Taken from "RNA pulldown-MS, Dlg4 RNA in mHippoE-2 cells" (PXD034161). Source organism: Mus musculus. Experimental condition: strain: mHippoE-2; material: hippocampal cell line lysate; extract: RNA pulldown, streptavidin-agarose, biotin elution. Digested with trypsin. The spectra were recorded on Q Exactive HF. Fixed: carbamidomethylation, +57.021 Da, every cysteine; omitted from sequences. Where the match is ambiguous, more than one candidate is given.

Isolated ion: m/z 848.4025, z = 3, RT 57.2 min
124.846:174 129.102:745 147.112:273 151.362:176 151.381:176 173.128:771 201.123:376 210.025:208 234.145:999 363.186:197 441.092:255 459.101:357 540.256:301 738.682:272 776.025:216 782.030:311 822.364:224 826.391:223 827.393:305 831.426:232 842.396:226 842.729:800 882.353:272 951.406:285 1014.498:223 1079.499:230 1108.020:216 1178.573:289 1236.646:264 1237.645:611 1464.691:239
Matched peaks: 147.112 is y1+ +K; 234.145 is y2+ +S; 363.186 is y3+ +E; 822.364 is y7+; 951.406 is y8+ +E; 1079.499 is y9+ +K; 540.256 is y9++; 1178.573 is y10+ +V; 831.426 is y15++; 1014.498 is y18++ +NHD; 738.682 is y20+++ +GE; 201.123 is b2+ +SL; 882.353 is b8+; 1464.691 is b14+; 129.102 is y1-H2O+; 173.128 is a2+; 842.396 is precursor-H2O+++; 842.729 is precursor-NH3+++
Suggested sequence: SLEGENHDPLSSVVKEEQMAESK
Conf.: fairly confident, 90%
Mods: none | Calculated monoisotopic mass: 2542.1857 Da | Precursor error: -0.0 ppm | Explained intensity: 67% | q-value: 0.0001 | From protein: Nestin (Nes, Q6P5H2) | Position in protein: 977-999 | Residues whose order the peaks leave open: S1-L2, G4-E5, N6-D8, P9-V13, E17-A20